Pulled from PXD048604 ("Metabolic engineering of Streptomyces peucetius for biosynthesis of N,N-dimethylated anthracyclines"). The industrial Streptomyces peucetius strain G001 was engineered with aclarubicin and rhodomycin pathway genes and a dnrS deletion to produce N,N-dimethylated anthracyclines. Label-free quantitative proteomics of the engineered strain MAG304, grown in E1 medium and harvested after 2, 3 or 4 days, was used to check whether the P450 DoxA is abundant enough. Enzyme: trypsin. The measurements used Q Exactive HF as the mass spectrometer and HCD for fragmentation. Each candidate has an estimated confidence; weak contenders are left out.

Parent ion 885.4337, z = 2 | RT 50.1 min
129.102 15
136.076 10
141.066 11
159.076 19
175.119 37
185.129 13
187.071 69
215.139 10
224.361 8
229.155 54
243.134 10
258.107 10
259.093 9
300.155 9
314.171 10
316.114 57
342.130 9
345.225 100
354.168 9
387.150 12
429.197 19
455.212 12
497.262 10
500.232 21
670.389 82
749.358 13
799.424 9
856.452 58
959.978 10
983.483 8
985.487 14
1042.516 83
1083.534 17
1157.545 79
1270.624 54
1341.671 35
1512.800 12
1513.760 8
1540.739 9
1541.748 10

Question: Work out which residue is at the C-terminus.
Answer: Arginine (R)

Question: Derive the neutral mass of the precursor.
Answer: 1768.853 Da = 2 × (m/z − 1.00728).

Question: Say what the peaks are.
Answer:
175.119,y1 +R
345.225,y3 +GL
670.389,y6 +PLD
799.424,y7 +E
856.452,y8 +G
985.487,y9 +E
1042.516,y10 +G
1157.545,y11 +D
1270.624,y12 +L
1341.671,y13 +A
187.071,b2 +GE
316.114,b3 +E
429.197,b4 +L
500.232,b5 +A
159.076,a2
185.129,internal-LA
215.139,internal-EL-CO
243.134,internal-EL
259.093,internal-EE
300.155,internal-ALD
314.171,internal-ELA
455.212,internal-EPLD

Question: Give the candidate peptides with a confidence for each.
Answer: GEELALDGEGEPLDGLR
Confidence: 0.99

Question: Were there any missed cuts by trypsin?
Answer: Missed cleavages: none.

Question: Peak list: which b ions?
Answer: b2, b3, b4 and b5.